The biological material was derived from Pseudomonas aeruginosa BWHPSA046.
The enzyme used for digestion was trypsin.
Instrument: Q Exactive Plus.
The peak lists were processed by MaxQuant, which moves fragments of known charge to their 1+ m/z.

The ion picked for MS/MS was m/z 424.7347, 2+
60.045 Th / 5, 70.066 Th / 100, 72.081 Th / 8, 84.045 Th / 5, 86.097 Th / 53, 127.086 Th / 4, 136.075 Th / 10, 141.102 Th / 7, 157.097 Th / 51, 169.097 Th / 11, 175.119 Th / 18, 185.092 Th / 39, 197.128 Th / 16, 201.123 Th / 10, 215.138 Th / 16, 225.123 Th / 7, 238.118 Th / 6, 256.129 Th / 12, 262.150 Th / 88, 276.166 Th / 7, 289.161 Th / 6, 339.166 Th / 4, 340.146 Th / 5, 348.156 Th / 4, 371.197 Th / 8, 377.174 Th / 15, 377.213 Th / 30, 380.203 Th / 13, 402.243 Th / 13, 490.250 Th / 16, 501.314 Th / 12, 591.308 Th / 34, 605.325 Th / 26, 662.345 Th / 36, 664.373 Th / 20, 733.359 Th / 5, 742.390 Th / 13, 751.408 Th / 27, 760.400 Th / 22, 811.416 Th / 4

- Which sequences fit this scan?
  - PSYVLGGR: very high

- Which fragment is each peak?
  60.045 -> Imm-S, 70.066 -> Imm-P, 72.081 -> Imm-V, 86.097 -> Imm-L/I, 136.075 -> Imm-Y, 157.097 -> a(2), 175.119 -> y(1), 185.092 -> b(2), 289.161 -> y(3), 348.156 -> b(3), 402.243 -> y(4), 501.314 -> y(5), 664.373 -> y(6), 751.408 -> y(7)

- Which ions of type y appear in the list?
  y1, y3, y4, y5, y6 and y7.

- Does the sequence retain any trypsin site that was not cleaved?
  None present.

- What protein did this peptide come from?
  Carbamoyl phosphate synthase large chain (carB, P38100), residues 715 to 722.

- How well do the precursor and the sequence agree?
  By calculation the m/z is 424.7349, which means an error of -0.4 ppm.